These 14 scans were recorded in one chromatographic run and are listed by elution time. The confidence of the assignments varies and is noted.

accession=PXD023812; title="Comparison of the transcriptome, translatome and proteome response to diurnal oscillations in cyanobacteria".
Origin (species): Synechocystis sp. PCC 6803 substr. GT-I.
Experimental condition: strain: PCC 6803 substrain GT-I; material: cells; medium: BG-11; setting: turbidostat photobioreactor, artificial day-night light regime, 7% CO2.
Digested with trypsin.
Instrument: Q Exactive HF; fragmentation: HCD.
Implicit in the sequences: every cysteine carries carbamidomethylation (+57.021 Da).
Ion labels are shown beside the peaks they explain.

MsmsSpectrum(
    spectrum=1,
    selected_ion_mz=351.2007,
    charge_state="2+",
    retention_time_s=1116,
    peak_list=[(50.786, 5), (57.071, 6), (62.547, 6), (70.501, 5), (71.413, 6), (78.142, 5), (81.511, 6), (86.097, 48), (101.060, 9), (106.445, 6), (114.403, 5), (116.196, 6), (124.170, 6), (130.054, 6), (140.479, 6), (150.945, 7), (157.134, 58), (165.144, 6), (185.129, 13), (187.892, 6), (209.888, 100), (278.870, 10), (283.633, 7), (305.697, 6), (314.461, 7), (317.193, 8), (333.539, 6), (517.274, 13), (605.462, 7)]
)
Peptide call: no peptide assigned

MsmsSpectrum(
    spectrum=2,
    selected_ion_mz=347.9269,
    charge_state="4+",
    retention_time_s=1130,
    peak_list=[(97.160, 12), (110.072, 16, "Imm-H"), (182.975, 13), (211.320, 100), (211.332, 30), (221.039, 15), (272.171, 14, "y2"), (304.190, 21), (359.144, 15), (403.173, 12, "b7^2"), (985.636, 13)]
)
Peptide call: ACHEAVHALGAPR
Probability correct: 0.60

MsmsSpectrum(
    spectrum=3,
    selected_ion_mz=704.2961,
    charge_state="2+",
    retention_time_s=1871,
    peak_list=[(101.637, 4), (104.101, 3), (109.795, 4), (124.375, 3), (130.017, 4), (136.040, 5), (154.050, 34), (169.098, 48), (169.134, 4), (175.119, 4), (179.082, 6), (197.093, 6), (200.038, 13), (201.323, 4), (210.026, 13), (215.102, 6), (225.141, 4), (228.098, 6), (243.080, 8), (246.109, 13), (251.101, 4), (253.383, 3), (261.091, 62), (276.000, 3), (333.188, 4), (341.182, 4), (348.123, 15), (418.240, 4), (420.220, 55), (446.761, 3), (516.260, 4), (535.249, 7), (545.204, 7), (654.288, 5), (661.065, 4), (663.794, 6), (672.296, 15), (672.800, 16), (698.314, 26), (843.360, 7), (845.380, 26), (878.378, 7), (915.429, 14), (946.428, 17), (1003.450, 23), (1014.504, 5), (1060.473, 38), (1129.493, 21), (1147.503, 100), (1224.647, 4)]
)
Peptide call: unknown

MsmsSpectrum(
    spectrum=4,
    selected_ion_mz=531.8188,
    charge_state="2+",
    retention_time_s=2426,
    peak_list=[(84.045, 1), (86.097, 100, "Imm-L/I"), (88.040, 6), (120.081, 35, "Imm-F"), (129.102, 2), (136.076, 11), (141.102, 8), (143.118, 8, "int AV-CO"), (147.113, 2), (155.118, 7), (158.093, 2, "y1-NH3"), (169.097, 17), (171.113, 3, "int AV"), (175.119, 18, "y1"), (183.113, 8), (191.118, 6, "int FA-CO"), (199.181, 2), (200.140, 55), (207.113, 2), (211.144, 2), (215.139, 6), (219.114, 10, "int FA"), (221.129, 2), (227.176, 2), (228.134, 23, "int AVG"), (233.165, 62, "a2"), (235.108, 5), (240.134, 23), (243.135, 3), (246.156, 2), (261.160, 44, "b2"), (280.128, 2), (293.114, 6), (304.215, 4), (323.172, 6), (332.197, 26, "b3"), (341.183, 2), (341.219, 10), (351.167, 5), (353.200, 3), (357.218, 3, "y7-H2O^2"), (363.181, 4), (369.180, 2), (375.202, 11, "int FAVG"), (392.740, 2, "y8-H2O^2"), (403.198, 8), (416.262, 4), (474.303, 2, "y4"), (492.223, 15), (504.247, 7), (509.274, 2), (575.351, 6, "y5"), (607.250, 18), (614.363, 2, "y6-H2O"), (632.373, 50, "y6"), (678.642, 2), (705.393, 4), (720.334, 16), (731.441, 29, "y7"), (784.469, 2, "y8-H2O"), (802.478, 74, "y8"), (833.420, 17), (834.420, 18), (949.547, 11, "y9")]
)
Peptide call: IFAVGTTVVR
Probability correct: 0.90
Chemical formula: C49H83N13O13 | Residues whose order the peaks leave open: T7-V9

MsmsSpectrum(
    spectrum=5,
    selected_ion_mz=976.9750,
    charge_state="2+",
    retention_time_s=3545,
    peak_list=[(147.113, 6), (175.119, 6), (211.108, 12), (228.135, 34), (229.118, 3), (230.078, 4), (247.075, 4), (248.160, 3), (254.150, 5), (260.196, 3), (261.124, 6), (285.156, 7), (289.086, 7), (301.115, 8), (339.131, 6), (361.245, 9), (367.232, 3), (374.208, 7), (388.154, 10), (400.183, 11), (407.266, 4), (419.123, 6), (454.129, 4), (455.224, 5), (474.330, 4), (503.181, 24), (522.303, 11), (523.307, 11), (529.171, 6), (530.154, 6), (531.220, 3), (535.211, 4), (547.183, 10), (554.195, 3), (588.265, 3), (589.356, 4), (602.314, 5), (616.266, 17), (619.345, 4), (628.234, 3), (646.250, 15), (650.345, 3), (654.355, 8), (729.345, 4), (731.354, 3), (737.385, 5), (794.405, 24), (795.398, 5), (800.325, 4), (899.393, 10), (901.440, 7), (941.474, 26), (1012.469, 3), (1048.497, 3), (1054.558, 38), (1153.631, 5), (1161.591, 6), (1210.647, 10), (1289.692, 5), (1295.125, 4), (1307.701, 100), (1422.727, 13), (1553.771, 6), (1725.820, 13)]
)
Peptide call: unknown

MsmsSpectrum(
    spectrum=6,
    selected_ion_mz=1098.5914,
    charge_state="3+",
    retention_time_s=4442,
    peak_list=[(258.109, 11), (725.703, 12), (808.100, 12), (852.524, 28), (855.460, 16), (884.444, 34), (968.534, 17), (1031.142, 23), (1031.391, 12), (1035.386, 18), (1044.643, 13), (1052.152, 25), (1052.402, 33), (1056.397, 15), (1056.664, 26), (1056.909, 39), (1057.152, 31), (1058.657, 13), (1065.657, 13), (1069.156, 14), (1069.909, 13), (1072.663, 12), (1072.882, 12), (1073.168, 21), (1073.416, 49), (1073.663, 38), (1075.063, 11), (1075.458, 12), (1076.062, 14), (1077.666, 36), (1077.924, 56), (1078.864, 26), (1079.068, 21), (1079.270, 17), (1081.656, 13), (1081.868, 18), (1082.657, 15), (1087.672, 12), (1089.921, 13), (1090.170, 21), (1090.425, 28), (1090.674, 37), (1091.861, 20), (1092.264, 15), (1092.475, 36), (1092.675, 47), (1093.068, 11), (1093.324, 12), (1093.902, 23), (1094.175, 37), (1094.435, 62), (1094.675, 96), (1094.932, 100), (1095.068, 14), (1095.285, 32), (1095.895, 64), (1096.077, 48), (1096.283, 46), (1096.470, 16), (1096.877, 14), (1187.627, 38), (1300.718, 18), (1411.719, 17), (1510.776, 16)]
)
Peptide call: no peptide assigned

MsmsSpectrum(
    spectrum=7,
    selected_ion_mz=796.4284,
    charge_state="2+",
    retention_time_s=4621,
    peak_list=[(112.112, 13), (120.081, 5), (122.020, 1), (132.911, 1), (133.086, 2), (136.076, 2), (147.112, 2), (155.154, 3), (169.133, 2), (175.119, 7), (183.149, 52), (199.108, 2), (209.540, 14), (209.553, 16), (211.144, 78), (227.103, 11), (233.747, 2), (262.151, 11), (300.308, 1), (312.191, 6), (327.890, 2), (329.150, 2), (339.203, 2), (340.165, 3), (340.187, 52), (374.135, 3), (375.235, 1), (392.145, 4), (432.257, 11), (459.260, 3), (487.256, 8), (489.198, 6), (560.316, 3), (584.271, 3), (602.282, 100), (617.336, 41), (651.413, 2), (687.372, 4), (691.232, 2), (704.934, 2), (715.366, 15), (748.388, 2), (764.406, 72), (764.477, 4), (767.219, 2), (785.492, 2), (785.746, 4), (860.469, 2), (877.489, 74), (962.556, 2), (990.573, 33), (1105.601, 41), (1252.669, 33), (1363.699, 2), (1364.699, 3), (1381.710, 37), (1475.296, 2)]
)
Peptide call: no confident match

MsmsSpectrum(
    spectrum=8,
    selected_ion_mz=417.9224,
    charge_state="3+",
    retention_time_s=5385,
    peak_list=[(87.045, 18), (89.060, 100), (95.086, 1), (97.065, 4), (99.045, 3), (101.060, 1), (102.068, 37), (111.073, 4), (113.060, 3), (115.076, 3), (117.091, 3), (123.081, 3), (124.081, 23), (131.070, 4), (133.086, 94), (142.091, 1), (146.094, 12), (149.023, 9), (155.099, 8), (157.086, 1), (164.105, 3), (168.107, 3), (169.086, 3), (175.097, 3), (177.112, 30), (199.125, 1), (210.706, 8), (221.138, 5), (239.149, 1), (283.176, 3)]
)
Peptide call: AAPLIRVEQVR
Probability correct: 0.45

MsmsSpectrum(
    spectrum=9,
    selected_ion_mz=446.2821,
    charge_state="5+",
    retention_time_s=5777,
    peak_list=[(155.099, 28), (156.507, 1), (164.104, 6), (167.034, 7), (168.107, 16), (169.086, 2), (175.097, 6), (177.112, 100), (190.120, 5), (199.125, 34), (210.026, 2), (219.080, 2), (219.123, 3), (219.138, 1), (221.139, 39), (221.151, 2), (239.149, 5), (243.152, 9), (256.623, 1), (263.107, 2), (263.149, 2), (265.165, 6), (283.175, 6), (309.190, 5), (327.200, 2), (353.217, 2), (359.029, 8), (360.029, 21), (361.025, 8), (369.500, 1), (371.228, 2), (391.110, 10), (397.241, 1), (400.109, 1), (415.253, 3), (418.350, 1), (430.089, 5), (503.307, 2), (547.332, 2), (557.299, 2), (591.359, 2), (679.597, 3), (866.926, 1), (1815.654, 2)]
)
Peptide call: no reliable match

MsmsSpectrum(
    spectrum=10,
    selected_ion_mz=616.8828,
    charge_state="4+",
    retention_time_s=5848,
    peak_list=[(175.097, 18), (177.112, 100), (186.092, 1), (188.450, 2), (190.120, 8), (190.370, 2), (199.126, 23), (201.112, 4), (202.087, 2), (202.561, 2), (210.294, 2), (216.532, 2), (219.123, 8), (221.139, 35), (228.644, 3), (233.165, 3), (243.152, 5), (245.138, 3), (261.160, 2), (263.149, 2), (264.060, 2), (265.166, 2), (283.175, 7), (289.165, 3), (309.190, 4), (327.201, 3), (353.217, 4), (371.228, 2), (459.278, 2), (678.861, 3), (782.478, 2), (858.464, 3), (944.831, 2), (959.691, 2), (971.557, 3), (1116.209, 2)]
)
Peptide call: no confident match

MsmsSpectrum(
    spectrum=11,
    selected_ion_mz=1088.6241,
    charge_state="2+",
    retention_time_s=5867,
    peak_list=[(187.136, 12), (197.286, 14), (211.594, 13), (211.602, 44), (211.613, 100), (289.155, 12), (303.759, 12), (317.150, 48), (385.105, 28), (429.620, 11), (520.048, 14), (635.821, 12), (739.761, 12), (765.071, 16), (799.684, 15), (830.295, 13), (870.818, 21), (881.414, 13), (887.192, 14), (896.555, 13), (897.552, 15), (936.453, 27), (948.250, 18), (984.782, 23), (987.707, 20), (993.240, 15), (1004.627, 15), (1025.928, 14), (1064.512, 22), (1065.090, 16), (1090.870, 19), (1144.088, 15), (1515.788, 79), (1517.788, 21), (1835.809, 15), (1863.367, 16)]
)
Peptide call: none found

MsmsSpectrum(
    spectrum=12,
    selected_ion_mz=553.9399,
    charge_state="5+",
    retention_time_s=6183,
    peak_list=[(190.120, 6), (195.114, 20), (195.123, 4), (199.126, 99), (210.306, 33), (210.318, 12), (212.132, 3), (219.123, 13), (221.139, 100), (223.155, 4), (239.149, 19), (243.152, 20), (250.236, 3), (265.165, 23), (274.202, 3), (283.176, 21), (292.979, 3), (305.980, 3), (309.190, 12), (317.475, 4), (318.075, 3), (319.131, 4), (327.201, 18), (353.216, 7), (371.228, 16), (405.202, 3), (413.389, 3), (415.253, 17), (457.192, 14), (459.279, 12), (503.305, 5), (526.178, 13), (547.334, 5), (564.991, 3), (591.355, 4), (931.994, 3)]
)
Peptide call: unknown

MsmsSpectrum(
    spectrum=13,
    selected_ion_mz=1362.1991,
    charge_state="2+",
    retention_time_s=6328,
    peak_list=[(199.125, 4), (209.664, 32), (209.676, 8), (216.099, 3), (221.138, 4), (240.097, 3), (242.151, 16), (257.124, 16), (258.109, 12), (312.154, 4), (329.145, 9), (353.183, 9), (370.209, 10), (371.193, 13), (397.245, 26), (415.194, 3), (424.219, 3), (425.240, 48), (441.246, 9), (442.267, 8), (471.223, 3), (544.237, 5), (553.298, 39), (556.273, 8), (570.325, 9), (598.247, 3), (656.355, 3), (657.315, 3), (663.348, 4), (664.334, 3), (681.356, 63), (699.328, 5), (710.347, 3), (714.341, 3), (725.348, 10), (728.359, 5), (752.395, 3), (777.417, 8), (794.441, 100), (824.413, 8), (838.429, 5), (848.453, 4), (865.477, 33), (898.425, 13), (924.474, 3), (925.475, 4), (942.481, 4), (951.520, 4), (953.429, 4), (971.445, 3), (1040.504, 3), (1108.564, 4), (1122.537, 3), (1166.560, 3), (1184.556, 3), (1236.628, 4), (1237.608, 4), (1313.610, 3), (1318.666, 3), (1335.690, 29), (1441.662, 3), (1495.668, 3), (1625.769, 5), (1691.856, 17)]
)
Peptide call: unknown

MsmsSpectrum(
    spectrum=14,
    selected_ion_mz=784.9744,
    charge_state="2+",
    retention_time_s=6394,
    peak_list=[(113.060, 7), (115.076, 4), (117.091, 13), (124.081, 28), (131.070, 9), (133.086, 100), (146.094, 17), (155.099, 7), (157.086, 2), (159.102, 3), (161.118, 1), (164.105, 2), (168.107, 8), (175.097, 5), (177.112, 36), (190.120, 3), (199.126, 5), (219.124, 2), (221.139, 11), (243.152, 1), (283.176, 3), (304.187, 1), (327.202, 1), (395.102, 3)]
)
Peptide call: no peptide assigned